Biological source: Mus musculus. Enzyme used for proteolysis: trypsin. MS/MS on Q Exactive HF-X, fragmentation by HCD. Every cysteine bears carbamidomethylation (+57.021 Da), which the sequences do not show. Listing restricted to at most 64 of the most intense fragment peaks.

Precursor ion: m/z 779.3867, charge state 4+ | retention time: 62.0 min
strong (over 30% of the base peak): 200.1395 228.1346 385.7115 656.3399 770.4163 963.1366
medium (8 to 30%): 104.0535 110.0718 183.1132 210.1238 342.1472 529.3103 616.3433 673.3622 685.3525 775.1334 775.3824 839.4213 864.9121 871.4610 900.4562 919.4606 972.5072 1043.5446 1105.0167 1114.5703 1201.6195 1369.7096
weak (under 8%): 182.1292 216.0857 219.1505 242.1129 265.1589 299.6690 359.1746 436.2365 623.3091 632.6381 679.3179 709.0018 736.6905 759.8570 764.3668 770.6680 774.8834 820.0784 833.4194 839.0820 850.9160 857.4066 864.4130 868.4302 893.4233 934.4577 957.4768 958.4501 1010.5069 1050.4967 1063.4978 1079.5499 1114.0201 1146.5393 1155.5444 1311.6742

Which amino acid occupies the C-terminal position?
R = arginine.

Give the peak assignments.
529.31 y5, 265.16 y5^2, 616.34 y6, 673.36 y7, 770.42 y8, 385.71 y8^2, 871.46 y9, 436.24 y9^2, 972.51 y10, 1043.54 y11, 1201.62 y13, 1369.71 y15, 685.35 y15^2, 1010.51 y22^2, 820.08 y26^3, 839.08 y27^3, 900.46 y29^3, 919.46 y30^3, 963.14 y31^3, 228.13 b2, 359.17 b3, 958.45 b10, 299.67 y6-H2O^2, 656.34 y7-NH3, 210.12 b2-H2O, 342.15 b3-NH3, 864.41 b18-H2O^2, 1063.50 b23-NH3^2, 1114.02 b24-NH3^2, 200.14 a2, 774.88 precursor-H2O^4, 775.13 precursor-NH3^4, 242.11 internal GPS, 104.05 imm(M), 110.07 imm(H), 775.38 precursor-NH3^4+i, 839.42 y27^3+i, 864.91 b18-H2O^2+i

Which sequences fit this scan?
QVMGPSGPGFHGNVVSGHPASAATTPGSPSLGR
Chance of being right: 0.99

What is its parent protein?
Tensin-1 (Tns1, E9Q0S6), residues 1370 to 1402.

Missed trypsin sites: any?
No site was missed.

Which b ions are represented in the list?
b2, b3 and b10.

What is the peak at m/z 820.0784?
The peak at m/z 820.0784 is assigned to y26^3, which represents the last 26 residues (PGFHGNVVSGHPASAATTPGSPSLGR), charge 3+.